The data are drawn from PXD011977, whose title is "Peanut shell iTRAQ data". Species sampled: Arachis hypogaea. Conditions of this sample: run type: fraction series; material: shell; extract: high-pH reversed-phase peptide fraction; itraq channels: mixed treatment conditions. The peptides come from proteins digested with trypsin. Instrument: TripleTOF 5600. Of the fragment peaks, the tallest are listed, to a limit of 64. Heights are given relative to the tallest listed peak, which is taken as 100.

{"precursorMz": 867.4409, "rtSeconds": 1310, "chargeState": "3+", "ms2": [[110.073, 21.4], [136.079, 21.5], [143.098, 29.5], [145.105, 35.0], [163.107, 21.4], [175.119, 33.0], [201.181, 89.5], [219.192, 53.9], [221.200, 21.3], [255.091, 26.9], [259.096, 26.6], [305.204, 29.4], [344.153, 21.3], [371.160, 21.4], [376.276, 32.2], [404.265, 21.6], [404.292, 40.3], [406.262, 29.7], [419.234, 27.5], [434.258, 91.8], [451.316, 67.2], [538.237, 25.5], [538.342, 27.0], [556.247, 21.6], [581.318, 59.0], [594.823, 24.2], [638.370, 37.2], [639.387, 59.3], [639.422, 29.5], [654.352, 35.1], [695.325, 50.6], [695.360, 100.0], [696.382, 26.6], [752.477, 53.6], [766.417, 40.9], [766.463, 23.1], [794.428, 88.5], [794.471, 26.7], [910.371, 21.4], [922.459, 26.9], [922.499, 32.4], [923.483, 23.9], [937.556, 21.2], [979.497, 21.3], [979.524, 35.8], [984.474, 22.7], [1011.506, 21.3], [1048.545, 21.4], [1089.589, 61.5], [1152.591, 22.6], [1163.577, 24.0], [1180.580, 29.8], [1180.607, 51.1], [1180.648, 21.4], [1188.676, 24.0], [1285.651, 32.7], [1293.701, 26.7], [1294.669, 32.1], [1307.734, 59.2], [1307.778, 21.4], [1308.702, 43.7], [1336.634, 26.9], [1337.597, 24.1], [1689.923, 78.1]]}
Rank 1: (+304.21)-EFNVQGSNLPN(+0.98)GTNAITSK(+304.21) (0.90)
Formula: C98[13C]14H182N30[15N]2O38
Mass error: -26.7 ppm
Explained intensity: 36%
Backbone bonds with an ion: 13 of 18
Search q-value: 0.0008
Observed mass: 2599.301 Da
Ions assigned: 344.153 [int GTNA]; 371.160 [int PN(+0.98)GT]; 406.262 [a1]; 434.258 [b1]; 451.316 [y1]; 538.342 [y2]; 581.318 [b2]; 639.387 [y3]; 654.352 [y10^2]; 695.360 [b3]; 752.477 [y4]; 794.428 [b4]; 922.499 [b5]; 937.556 [y6]; 979.524 [b6]; 1048.545 [b7-H2O]; 1152.591 [a8]; 1163.577 [b8-NH3]; 1180.580 [b8]